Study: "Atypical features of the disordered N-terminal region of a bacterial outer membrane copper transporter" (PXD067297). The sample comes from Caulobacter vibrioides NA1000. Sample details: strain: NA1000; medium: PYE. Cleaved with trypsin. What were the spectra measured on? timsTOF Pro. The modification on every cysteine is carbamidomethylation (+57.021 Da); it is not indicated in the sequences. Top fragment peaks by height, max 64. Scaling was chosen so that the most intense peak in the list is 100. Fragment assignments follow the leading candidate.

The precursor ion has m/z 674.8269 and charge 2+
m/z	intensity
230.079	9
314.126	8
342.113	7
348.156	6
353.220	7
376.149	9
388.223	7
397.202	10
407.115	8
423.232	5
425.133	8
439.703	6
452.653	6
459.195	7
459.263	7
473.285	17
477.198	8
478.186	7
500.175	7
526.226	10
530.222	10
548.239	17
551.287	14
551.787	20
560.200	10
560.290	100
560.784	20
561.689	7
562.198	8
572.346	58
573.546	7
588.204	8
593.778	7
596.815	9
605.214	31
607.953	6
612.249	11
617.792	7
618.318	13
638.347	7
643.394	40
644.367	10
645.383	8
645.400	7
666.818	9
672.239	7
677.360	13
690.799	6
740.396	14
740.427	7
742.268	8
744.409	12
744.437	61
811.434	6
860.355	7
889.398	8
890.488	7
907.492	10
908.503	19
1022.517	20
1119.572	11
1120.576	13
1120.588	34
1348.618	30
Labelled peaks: 473.285 is y4, 572.346 is y5 +V, 643.394 is y6 +A, 744.437 is y7 +T, 907.492 is y8 +Y, 1022.517 is y9 +D, 1119.572 is y10 +P, 560.290 is y10²⁺, 230.079 is b2 +DN, 605.214 is b5 +PDY, 890.488 is y8-NH3, 551.287 is y10-H2O²⁺, 551.787 is y10-NH3²⁺, 425.133 is b4-NH3, 588.204 is b5-NH3, 376.149 is int. PDY, 477.198 is int. PDYT, 1120.576 is y10 13C
Possible identities:
1. DNPDYTAVVAQR (prob. 0.99)
Modifications: none
Formula: C57H89N17O21
Calculated monoisotopic mass: 1347.6419 Da
Share of listed intensity explained: 50%
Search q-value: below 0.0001
Protein: Probable coniferyl aldehyde dehydrogenase (calB, Q9A777)
Protein positions: 293-304
Observed mass: 1347.639 Da